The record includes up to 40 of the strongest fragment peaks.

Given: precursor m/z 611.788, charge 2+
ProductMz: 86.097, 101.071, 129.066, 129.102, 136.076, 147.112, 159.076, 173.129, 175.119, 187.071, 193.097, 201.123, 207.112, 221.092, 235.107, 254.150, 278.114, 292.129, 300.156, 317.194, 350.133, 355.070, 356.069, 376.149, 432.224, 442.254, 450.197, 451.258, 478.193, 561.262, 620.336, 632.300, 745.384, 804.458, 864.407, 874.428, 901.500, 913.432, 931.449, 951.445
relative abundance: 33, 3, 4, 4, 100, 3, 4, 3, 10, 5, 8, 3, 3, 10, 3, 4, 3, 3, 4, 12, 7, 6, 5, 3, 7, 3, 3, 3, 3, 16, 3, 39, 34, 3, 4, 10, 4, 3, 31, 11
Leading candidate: AGYGELAEDAAR (prob. 99%)
Modified residues: none
Matched intensity: 84%
Bond coverage: 9 of 11
Observed mass: 1221.561 Da
Residues whose order the peaks leave open: A1-G2
Fragment annotation:
immonium L/I	86.097
a2	101.071
b2	129.066
immonium Y	136.076
int(GE-CO)	159.076
y1	175.119
int(GE)	187.071
int(GY-CO)	193.097
int(GY)	221.092
int(GYG)	278.114
b3	292.129
int(GEL)	300.156
y3	317.194
int(YGE)	350.133
y4	432.224
a5	450.197
b5	478.193
y5	561.262
y6	632.300
y7	745.384
y8	874.428
y9-H2O	913.432
y9	931.449

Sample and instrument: The origin of the sample is Myxococcus xanthus DK 1622. Recorded for this sample: strain: DK1622 derivative. The sample was digested using trypsin. Mass spectrometer: Q Exactive.